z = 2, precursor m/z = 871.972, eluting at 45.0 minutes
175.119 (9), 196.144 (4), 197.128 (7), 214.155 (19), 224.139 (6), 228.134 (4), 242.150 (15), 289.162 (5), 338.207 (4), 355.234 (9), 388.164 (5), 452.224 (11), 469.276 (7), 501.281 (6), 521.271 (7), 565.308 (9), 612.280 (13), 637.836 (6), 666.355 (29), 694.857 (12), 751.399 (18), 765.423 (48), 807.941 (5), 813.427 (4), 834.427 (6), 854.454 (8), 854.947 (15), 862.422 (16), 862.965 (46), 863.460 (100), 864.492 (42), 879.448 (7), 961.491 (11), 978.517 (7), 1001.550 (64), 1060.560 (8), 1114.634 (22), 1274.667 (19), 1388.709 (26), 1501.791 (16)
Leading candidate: QLLNC[+57.0215]LHVVTLYNR, 99%
Mods: carbamidomethylation on C5 | Elemental formula: C77H127N23O21S | Explained intensity: 92% | Backbone bonds with an ion: 13 of 13 | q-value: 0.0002 | Order not fixed by the main ion series: none
Matched peaks: p-17^2 = 863.460, y8 = 1001.550, y6 = 765.423, p-18^2 = 862.965, y7 = 864.492, y5 = 666.355, y11 = 1388.709, y9 = 1114.634, y10 = 1274.667, a2 = 214.155, y12^2 = 751.399, y12 = 1501.791, b7-17 = 862.422, b2 = 242.150, b5-17 = 612.280, y11^2 = 694.857, b8-17 = 961.491, y3 = 452.224, b3 = 355.234, y4 = 565.308, y1 = 175.119, b9-17 = 1060.560, b8 = 978.517, b7 = 879.448, b4 = 469.276, b2-18 = 224.139, y8^2 = 501.281, y10^2 = 637.836, y2 = 289.162, y13^2 = 807.941, int(LNC[+57.0215]) = 388.164, int(LN) = 228.134, b3-17 = 338.207

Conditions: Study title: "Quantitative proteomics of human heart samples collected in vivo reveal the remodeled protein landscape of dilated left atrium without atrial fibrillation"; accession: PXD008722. Organism: Homo sapiens. Recorded for this sample: material: right atrium biopsy; clinical group: mitral valve regurgitation; fraction: 6. Digestion: trypsin. Acquisition: HCD on Q Exactive.